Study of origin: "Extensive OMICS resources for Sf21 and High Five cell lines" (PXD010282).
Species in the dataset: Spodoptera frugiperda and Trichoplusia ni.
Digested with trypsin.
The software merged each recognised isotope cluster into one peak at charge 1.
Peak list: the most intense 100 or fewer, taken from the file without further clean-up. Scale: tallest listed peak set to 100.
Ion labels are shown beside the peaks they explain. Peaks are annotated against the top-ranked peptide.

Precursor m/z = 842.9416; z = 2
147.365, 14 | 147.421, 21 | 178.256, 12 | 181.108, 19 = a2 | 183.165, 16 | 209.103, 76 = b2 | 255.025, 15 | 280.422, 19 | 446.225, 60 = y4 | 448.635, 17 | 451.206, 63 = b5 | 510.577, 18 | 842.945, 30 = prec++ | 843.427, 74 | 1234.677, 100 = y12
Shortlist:
1) AHGGQPVTAIAVHPSDK, uncertain
Measured neutral mass: 1683.869 Da